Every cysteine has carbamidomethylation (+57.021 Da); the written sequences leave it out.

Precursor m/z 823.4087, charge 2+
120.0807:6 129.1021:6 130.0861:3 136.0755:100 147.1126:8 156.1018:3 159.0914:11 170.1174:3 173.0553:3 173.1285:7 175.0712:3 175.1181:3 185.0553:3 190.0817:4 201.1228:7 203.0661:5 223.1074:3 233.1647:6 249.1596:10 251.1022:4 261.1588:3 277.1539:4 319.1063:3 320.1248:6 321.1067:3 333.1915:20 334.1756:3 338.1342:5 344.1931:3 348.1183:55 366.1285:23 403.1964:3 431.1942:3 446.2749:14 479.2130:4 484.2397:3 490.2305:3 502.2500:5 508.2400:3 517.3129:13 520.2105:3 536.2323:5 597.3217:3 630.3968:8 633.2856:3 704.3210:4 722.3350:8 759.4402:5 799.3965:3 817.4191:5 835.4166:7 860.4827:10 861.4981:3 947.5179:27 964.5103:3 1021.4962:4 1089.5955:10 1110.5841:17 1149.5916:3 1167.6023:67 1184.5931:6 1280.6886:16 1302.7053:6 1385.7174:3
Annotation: y1+ +K = 147.1126 | y2+ +W = 333.1915 | y3+ +L = 446.2749 | y4+ +A = 517.3129 | y5+ +L = 630.3968 | y6+ +E = 759.4402 | y7+ +T = 860.4827 | y8+ +S = 947.5179 | y9+ +Y = 1110.5841 | y10+ +G = 1167.6023 | y11+ +L = 1280.6886 | b2+ +DS = 203.0661 | b3+ +Y = 366.1285 | b4+ +L = 479.2130 | b5+ +G = 536.2323 | y1-H2O+ = 129.1021 | y1-NH3+ = 130.0861 | y10-H2O+ = 1149.5916 | b2-H2O+ = 185.0553 | b3-H2O+ = 348.1183 | a2+ = 175.0712 | a3+ = 338.1342 | a5+ = 508.2400 | int SY-CO = 223.1074 | int YL-CO = 249.1596 | int SY = 251.1022 | int YL = 277.1539 | int YLG = 334.1756 | immonium Y = 136.0755 | immonium W = 159.0914
Top candidate: DSYLGYSTELALWK
Confidence in the match: 99%
Mods: none
Elemental formula: C77H112N16O24
Monoisotopic mass: 1644.8035 Da
Share of listed intensity explained: 76%
Bonds covered: 12 of 13
Measured neutral mass: 1644.803 Da
Order not shown by the fragments: D1-S2

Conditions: Source organism: Homo sapiens. Recorded for this sample: material: extracellular vesicles from monocyte-derived macrophages. Enzyme used for proteolysis: trypsin. MS/MS fragmentation: HCD.